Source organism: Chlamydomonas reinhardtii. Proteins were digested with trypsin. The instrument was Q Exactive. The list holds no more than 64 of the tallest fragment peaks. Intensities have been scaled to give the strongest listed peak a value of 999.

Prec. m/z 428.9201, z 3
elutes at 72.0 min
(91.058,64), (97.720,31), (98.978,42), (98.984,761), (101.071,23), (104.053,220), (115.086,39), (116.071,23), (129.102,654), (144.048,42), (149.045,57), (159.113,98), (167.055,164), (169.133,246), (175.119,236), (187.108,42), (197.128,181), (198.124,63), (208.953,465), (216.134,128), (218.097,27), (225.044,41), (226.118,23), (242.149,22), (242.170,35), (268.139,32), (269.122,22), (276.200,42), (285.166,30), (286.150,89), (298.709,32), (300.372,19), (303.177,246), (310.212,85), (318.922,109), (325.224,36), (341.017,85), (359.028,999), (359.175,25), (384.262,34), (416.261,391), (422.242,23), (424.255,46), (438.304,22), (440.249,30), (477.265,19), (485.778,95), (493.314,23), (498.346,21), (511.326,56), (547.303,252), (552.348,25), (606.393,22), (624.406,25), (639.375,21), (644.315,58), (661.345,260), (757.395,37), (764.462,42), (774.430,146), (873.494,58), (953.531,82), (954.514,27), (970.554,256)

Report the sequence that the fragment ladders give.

The precursor's neutral mass is 1283.738 Da, given m/z 428.9201 and charge 3+.

The y series is read from the C-terminus and starts from water plus a proton (19.018):
y1 175.119: +156.101 = R
y2 303.177: +128.058 = Q
y3 416.261: +113.084 = L/I
y4 547.303: +131.042 = M
y5 661.345: +114.042 = N
y6 774.430: +113.085 = L/I
y7 873.494: +99.064 = V
y8 970.554: +97.060 = P
The whole peptide (MH+) lies 314.19 above the last y ion, matching maybe K + W; order not shown

b ladder, starting at 1.007 for a proton, read from the N-terminus:
b2 187.108: +186.101 = maybe S + V; order not shown
b 511.326: +324.218 = residues left unassigned
b 624.406: +113.080 = L/I

Given the precursor mass, the b ion at 187.108 and the y ion at 970.554 break bonds that are 128.09 apart: K

Combined: [gap 186.101]KPVLNMLQR. These steps give only the mass of each gap. I and L are not distinguished.

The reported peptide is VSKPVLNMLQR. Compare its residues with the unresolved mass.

VS weighs 186.100, for the gap of 186.101.
The whole peptide comes to 1283.738 Da, against 1283.738 measured.

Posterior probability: 99%
Fragment annotation: 101.071 -> imm. Q | 104.053 -> imm. M | 159.113 -> a2 | 175.119 -> y1 | 187.108 -> b2 | 285.166 -> y2-H2O | 286.150 -> y2-NH3 | 303.177 -> y2 | 310.212 -> int PVL | 325.224 -> int KPV | 359.175 -> int LNM | 416.261 -> y3 | 424.255 -> int PVLN | 477.265 -> y8-NH3²⁺ | 485.778 -> y8²⁺ | 493.314 -> b5-H2O | 511.326 -> b5 | 547.303 -> y4 | 606.393 -> b6-H2O | 624.406 -> b6 | 644.315 -> y5-NH3 | 661.345 -> y5 | 757.395 -> y6-NH3 | 774.430 -> y6 | 873.494 -> y7 | 953.531 -> y8-NH3 | 970.554 -> y8